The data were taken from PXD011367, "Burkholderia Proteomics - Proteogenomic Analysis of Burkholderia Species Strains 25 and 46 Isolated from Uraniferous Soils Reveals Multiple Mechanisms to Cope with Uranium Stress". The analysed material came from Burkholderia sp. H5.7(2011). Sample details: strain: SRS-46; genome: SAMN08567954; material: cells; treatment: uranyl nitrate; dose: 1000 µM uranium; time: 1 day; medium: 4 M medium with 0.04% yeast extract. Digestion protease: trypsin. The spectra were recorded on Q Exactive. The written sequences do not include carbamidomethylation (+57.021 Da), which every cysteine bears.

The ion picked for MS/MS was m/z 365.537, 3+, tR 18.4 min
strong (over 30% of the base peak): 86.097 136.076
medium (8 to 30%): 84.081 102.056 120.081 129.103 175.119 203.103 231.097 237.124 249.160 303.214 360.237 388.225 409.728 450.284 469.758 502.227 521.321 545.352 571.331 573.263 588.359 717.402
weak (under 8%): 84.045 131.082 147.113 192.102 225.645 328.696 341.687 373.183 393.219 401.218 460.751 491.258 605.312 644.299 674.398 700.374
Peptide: IYTEGK(carb)GKR (prob. 60%) or (carb)-IYTEGKGKR (prob. 25%)
Positional isomers that this scan does not fully resolve.
Fragment annotation for the first candidate: 175.12 [y1], 303.21 [y2], 360.24 [y3], 588.36 [y5], 717.40 [y6], 409.73 [y7^2], 491.26 [y8^2], 460.75 [b8^2], 571.33 [y5-17], 700.37 [y6-17], 401.22 [y7-17^2], 249.16 [a2], 203.10 [internal TE-28], 231.10 [internal TE], 84.05 [immonium E-18], 84.08 [immonium K-17], 86.10 [immonium L/I], 102.06 [immonium E], 136.08 [immonium Y]